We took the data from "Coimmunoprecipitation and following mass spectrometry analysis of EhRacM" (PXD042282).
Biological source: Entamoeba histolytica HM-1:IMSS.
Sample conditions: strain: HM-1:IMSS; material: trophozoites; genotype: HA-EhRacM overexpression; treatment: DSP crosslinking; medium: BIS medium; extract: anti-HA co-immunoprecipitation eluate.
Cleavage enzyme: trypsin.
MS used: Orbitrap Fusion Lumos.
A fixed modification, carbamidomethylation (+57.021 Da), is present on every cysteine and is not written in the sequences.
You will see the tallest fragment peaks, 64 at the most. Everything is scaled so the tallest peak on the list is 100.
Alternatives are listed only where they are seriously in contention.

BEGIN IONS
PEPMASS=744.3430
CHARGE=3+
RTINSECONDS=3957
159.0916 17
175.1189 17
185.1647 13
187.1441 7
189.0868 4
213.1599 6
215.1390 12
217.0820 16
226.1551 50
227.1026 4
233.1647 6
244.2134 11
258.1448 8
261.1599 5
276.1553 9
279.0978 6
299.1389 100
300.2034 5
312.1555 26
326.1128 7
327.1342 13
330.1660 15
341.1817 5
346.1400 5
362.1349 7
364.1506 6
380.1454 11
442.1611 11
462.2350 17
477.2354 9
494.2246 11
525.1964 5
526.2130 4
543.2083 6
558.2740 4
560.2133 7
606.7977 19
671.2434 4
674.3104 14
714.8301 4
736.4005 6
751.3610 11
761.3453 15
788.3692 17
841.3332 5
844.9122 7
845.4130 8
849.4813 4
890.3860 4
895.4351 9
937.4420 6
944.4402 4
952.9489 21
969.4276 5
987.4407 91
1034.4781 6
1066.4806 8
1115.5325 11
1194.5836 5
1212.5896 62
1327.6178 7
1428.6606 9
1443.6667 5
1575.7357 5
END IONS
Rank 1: YYDTLFTDPKPESPDWEK 0.99
Modifications: none; Calculated monoisotopic mass: 2230.0106 Da; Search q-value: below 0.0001; From protein: glutamine--tRNA ligase (EHI_062700, C4M1P6); Protein's organism: Entamoeba histolytica; Precursor neutral mass: 2230.007 Da
Marked peaks:
  159.09 immonium W
  187.14 internal TL-28
  189.09 internal DT-28
  215.14 internal TL
  217.08 internal DT
  226.16 internal PK
  227.10 internal PE
  233.16 internal LF-28
  258.14 y2-18
  261.16 internal LF
  276.16 y2
  279.10 internal YD
  299.14 a2
  312.16 internal DTL-18
  327.13 b2
  330.17 internal DTL
  341.18 internal DPK
  346.14 internal FTD-18
  362.13 internal YDT-18
  364.15 internal FTD
  380.15 internal YDT
  442.16 b3
  462.24 y3
  477.24 internal DTLF
  494.22 y8^2
  525.20 b4-18
  526.21 internal PESPD
  543.21 b4
  558.27 y9^2
  606.80 y10^2
  674.31 y5
  714.83 y12^2
  761.35 y6
  788.37 y13^2
  844.91 y14^2
  845.41 y14^2 13C
  890.39 y7
  895.44 y15^2
  944.44 y16-17^2
  952.95 y16^2
  969.43 y8-18
  987.44 y8
  1034.48 y17^2
  1115.53 y9
  1194.58 y10-18
  1212.59 y10
  1327.62 y11
  1428.66 y12
  1575.74 y13